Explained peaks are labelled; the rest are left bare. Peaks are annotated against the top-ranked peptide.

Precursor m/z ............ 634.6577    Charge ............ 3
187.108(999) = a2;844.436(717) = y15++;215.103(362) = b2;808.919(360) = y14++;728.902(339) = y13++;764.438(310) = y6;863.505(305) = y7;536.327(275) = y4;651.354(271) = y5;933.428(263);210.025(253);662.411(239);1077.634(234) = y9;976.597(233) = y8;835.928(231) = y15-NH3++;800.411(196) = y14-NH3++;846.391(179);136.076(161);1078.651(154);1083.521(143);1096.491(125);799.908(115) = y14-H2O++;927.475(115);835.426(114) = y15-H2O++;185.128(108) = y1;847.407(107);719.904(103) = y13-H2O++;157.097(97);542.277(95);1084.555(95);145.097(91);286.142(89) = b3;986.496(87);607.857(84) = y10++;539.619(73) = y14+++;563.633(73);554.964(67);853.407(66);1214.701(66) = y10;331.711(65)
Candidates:
#1 DVAC(cam)GANHTLVLDSQK(+8)R(+10) | 99%
Modified residues: carbamidomethylation on C4, a heavy SILAC label on K16 and a heavy SILAC label on R17 | Monoisotopic mass: 1900.9544 Da | Precursor mass error: -1.7 ppm | Intensity explained: 69% | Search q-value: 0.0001 | Observed mass: 1900.951 Da

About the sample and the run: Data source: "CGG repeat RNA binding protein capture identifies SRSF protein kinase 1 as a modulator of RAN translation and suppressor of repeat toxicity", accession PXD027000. Biological source: Homo sapiens. The study captures proteins bound to CGG repeat RNA inside cells to find regulators of repeat-associated non-AUG (RAN) translation in FXTAS. HEK293T cells were SILAC-labelled, with light cells expressing a PP7-tagged AUG-nLuc control RNA, medium cells a CGG100 repeat RNA and heavy cells a GGGGCC70 repeat RNA. Tagged RNAs were pulled down via FLAG-tagged PP7 coat protein under basal conditions or after thapsigargin-induced stress, in two independent experiments. Conditions of this sample: strain: HEK293T; material: cells; extract: FLAG pull-down of PP7-tagged RNA. For digestion, trypsin was used. Instrument: Orbitrap Fusion; fragmentation: HCD.